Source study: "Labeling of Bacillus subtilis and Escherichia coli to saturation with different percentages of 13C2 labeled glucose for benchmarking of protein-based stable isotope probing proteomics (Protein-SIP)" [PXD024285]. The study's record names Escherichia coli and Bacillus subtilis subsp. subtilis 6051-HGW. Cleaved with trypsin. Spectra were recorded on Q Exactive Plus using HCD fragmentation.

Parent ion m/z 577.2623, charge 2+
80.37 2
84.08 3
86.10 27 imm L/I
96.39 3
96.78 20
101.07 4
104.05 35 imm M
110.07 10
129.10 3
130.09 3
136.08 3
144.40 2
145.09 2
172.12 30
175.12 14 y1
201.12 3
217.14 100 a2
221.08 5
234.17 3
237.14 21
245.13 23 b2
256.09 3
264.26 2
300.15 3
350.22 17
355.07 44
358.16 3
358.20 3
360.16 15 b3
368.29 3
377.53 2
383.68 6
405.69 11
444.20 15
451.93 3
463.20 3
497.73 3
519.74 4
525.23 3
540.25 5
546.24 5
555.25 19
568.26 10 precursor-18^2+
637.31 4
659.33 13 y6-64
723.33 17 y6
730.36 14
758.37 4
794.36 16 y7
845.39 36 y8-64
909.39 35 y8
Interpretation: MLDAGM[Oxidation]NVMR
Confidence in the match: likely
Could also be: MLDAGMNVM[Oxidation]R (unlikely)
From protein: Pyruvate kinase I (pykF, P0AD62)
Position in protein: 23-32
Precursor neutral mass: 1152.510 Da